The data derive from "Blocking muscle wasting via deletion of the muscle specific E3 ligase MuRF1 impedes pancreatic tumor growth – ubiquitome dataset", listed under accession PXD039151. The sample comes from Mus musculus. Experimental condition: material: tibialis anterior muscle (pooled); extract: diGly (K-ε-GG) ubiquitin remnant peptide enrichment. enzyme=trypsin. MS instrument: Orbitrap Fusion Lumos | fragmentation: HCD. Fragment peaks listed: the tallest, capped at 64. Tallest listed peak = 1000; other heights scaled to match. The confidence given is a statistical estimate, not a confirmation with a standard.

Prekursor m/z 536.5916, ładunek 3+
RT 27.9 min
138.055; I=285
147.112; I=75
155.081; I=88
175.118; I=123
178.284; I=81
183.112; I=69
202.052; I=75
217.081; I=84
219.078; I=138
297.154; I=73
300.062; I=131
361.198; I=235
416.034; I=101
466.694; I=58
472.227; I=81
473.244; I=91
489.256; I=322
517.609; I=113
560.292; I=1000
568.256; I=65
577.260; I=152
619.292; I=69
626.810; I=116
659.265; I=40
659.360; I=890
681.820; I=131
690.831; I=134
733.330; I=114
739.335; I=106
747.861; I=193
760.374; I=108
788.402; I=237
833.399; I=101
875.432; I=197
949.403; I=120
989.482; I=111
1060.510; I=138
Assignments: 175.118 y1 +R, 361.198 y2 +W, 489.256 y3 +Q, 560.292 y4 +A, 659.360 y5 +V, 788.402 y6 +E, 875.432 y7 +S, 989.482 y8 +N, 1060.510 y9 +A, 219.078 b2 +AM(ox), 619.292 b5 +SK(gg)A, 733.330 b6 +N, 949.403 b8 +SE, 472.227 y3-NH3, 155.081 b2-CH4SO, 466.694 b8-NH3++, 217.081 SE internal
ID: AM(ox)SK(gg)ANSEVAQWR [firm]
Chemical formula: C66H106N22O23S | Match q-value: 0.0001 | Measured neutral mass: 1606.753 Da | Residues whose order the peaks leave open: A1-M2, S3-K4